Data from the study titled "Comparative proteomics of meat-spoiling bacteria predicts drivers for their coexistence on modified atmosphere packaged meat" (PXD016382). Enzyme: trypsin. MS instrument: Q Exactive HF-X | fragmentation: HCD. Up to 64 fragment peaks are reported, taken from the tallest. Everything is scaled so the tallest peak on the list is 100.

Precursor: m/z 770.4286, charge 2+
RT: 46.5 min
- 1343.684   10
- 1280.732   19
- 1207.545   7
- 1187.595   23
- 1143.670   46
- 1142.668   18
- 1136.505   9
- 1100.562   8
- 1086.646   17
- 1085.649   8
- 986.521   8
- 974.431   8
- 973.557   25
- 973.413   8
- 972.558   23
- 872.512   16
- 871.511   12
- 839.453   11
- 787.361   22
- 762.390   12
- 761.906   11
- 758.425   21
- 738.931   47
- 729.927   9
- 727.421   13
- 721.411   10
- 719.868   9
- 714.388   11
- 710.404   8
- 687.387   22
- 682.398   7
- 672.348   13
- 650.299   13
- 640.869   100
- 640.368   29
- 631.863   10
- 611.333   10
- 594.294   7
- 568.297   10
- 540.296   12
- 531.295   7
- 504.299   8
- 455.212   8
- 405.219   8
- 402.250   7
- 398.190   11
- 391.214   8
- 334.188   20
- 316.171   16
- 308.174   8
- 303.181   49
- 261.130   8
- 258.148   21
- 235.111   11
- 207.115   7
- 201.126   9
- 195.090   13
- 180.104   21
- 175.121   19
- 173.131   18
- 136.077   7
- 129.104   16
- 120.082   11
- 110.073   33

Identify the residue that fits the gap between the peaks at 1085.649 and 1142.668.
Taking the difference yields 57.019, in agreement with glycine (G), residue mass 57.021.

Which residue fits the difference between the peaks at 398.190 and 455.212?
A gap of 57.022 fits glycine (G), residue mass 57.021.

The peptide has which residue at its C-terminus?
It is arginine (R).

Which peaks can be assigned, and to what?
175.121 = y1, 402.250 = y3, 531.295 = y4, 687.387 = y6, 758.425 = y7, 871.511 = y8, 972.558 = y9, 1085.649 = y10, 1142.668 = y11, 640.368 = y12^2, 261.130 = b2, 398.190 = b3, 455.212 = b4, 568.297 = b5, 334.188 = b3-CH4SO, 391.214 = b4-CH4SO, 504.299 = b5-CH4SO, 308.174 = internal-HGL, 110.073 = immonium H, 973.557 = y9 iso1

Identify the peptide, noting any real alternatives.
{"LM(ox)HGLTLAGVELNR": "99%"}
Probable co-eluting peptide: FSVAYWHTMDQR (2+), giving 235.111 = b2, 303.181 = y2, 405.219 = b4, 650.299 = y5, 787.361 = y6, 1136.505 = y8, 1207.545 = y9